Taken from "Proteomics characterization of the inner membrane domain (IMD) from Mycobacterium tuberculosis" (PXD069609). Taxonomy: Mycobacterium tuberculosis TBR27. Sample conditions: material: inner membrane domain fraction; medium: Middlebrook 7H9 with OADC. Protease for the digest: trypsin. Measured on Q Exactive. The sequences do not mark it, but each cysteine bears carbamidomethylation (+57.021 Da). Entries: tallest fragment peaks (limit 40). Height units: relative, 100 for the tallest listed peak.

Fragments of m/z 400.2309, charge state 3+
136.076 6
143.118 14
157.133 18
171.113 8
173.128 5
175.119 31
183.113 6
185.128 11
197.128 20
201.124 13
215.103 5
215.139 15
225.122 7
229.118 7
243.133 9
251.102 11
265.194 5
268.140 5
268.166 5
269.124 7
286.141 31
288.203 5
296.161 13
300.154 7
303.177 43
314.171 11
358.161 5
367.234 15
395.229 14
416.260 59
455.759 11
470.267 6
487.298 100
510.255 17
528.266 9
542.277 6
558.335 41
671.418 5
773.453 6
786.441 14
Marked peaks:
175.12,y1
303.18,y2
416.26,y3
487.30,y4
558.34,y5
671.42,y6
786.44,y7
243.13,b2
314.17,b3
528.27,b5
470.27,y4-NH3
225.12,b2-H2O
296.16,b3-H2O
395.23,b4-H2O
510.26,b5-H2O
215.14,a2
143.12,AV-CO internal
157.13,LA-CO internal
171.11,AV internal
185.13,LA internal
201.12,DL-CO internal
215.10,VD internal
229.12,DL internal
286.14,AVD internal
300.15,DLA internal
Rank 1: ELAVDLAALQR
Conf.: 99%
Mods: none; Calculated monoisotopic mass: 1197.6717 Da; Backbone bonds with an ion: 9 of 10; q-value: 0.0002; Taxon: Mycobacterium tuberculosis